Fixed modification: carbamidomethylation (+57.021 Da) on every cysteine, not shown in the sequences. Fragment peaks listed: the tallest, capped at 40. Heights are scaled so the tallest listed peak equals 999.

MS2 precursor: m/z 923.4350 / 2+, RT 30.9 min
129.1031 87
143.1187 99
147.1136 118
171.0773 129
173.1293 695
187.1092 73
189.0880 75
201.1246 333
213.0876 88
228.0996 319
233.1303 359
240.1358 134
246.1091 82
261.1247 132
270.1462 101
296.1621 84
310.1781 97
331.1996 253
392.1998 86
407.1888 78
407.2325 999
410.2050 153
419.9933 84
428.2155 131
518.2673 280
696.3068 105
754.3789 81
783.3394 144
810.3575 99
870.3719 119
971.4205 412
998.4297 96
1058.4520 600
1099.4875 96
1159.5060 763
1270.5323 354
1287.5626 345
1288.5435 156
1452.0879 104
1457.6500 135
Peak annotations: 147.11 y1, 310.18 y2, 407.23 y3, 696.31 y5, 783.34 y6, 870.37 y7, 971.42 y8, 1058.45 y9, 1159.51 y10, 1287.56 y11, 201.12 b2, 129.10 y1-H2O, 518.27 y4-H2O, 1270.53 y11-NH3, 270.15 b3-H2O, 428.22 b5-H2O, 173.13 a2, 171.08 int(ST-H2O), 187.11 int(VS), 189.09 int(ST), 228.10 int(STG-H2O), 233.13 int(PY-CO), 246.11 int(STG), 261.12 int(PY)
First choice: TVSTGIQTSTSSCQ(deam)PYK (high)
Chemical formula: C76H124N20O31S
Calculated mass: 1844.8462 Da
Cleavages seen: 11 of 16
Protein: Zinc finger and BTB domain-containing protein 39 (ZBTB39, O15060)
Species: Homo sapiens
Residues the ladder does not order: T1-V2, S3-I6, C13-Q14

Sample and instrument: This one is from Homo sapiens. These are HCD spectra.